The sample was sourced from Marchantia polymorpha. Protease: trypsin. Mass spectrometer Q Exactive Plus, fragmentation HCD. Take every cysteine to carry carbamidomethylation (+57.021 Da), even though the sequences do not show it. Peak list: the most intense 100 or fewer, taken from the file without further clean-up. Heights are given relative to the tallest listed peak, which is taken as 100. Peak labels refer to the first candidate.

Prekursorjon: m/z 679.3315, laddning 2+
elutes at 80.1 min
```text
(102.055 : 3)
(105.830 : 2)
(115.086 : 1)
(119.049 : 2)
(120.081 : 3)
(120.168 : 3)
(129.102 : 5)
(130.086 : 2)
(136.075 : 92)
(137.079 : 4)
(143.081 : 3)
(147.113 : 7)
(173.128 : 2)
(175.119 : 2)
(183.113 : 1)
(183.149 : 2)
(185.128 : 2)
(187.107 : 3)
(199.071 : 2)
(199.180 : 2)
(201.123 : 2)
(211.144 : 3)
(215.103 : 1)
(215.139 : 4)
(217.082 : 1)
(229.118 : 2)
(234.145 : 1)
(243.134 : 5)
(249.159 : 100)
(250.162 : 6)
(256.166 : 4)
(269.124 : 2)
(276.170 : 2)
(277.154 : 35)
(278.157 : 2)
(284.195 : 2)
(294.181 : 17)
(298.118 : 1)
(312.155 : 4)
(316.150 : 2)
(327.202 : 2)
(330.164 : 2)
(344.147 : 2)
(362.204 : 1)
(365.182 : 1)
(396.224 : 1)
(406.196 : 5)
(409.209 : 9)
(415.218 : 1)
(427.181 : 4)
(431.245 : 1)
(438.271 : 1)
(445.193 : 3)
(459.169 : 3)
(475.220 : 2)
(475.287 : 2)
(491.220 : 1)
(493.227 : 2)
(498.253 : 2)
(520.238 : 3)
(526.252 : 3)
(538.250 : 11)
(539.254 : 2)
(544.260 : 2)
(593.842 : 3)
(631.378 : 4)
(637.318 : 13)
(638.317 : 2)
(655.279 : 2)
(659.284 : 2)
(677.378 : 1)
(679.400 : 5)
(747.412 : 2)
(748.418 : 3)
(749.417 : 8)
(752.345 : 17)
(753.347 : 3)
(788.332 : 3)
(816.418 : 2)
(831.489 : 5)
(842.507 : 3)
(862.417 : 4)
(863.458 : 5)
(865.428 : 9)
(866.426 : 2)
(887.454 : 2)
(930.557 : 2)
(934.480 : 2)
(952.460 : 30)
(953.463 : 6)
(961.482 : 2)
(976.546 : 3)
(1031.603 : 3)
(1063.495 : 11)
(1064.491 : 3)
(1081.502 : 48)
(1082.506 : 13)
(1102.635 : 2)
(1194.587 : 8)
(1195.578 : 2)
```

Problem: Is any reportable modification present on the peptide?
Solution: None.

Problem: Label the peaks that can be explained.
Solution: 147.113: y_1 +K, 294.181: y_2 +F, 409.209: y_3 +D, 538.250: y_4 +E, 637.318: y_5 +V, 752.345: y_6 +D, 865.428: y_7 +L, 952.460: y_8 +S, 1081.502: y_9 +E, 1194.587: y_10 +L, 277.154: b_2 +YL, 406.196: b_3 +E, 493.227: b_4 +S, 129.102: y_1-H2O, 130.086: y_1-NH3, 276.170: y_2-H2O, 520.238: y_4-H2O, 1063.495: y_9-H2O, 475.220: b_4-H2O, 249.159: a_2, 173.128: internal-SL-CO, 183.113: internal-SL-H2O, 187.107: internal-DV-CO, 199.071: internal-ES-H2O, 201.123: internal-SL, 215.103: internal-DV, 215.139: internal-LE-CO, 217.082: internal-ES, 229.118: internal-LD, 243.134: internal-LE, 312.155: internal-LES-H2O, 316.150: internal-SLD, 330.164: internal-LES, 344.147: internal-DVE, 415.218: internal-SLDV, 445.193: internal-ESLD, 459.169: internal-DVED, 102.055: immonium E, 120.081: immonium F, 136.075: immonium Y, 137.079: immonium Y 13C, 250.162: a_2 13C, 278.157: b_2 13C, 539.254: y_4 13C, 638.317: y_5 13C, 753.347: y_6 13C, 866.426: y_7 13C, 953.463: y_8 13C, 1064.491: y_9-H2O 13C, 1082.506: y_9 13C

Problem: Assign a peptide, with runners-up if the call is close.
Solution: YLESLDVEDFK
Assignment confidence: confident
Other contenders: none close

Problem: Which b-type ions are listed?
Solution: b2, b3 and b4.

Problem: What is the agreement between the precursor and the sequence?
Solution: Error +2.6 ppm vs. calculated m/z 679.3297.

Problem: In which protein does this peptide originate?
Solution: Uncharacterized protein (Mp_3g22840, A0AAF6B3R1), residues 100 to 110; the same sequence is also encoded elsewhere (other genes: 1).